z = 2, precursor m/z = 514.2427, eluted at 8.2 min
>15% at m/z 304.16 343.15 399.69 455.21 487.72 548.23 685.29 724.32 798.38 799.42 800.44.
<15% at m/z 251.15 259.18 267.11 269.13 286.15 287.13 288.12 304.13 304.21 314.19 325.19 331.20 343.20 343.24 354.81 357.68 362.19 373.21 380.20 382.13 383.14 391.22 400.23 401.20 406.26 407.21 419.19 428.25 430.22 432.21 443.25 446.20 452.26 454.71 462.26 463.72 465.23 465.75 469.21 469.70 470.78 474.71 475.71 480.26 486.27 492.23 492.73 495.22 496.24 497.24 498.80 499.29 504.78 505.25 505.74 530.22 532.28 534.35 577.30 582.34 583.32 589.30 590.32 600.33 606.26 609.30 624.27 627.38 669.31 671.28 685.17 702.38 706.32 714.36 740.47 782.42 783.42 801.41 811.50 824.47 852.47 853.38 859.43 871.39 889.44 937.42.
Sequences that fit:
1. TQLHEDER 99%
Chemical formula: C41H66N14O17 | Theoretical neutral mass: 1026.4730 Da | Mass error: -2.1 ppm | Cleavages seen: 6 of 7 | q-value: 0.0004 | Measured neutral mass: 1026.471 Da
Peak labels:
304.16 → y2
419.19 → y3
548.23 → y4
685.29 → y5
343.15 → y5++
798.38 → y6
399.69 → y6++
463.72 → y7++
343.20 → b3
480.26 → b4
609.30 → b5
724.32 → b6
286.15 → y2-H2O
287.13 → y2-NH3
530.22 → y4-H2O
454.71 → y7-H2O++
455.21 → y7-NH3++
325.19 → b3-H2O
706.32 → b6-H2O
452.26 → a4
251.15 → internal LH
382.13 → internal HED
495.22 → internal LHED

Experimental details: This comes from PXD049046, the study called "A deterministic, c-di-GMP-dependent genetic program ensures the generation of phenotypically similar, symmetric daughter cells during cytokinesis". The biological source of the sample is Myxococcus xanthus. The sample: material: cells; treatment: biotin 100 µM and cephalexin 35 µg/ml; time: 4 h; medium: 1% CTT liquid medium; extract: streptavidin enrichment of biotinylated proteins, on-bead tryptic digest. The peptides come from proteins digested with trypsin. Instrument: Orbitrap Exploris 480; fragmentation: HCD.